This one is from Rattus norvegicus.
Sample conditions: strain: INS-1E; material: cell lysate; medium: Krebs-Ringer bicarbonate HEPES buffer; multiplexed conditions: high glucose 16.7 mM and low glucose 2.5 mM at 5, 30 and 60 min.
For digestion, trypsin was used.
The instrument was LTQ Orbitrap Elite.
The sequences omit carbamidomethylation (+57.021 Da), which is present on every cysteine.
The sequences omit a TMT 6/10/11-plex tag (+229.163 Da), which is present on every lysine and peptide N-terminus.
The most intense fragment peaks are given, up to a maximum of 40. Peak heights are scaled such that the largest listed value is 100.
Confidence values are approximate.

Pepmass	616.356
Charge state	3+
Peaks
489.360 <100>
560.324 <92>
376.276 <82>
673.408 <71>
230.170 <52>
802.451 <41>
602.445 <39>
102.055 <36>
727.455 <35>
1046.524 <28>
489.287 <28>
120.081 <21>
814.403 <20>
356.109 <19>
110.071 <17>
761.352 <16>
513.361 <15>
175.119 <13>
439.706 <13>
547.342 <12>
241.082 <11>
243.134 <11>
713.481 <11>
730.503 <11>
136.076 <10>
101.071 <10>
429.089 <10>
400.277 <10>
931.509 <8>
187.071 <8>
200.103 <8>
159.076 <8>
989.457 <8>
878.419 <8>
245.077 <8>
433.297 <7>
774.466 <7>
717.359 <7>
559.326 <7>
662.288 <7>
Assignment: STAALEEDAQILK
Confidence in the match: 99%
Calculated monoisotopic mass: 1846.0453 Da; Intensity explained: 70%; Bonds covered: 9 of 12; Residues the ladder does not order: S1-A3, E7-D8
Annotated peaks: 489.360: y2+ | 560.324: b4+ | 376.276: y1+ | 673.408: b5+ | 230.170: intact tag | 802.451: b6+ | 602.445: y3+ | 102.055: imm(E) | 1046.524: b8+ | 489.287: b3+ | 243.134: int. LE | 713.481: y4-NH3+ | 730.503: y4+ | 101.071: imm(Q) | 187.071: int. DA | 200.103: int. AQ | 159.076: int. DA-CO | 245.077: int. ED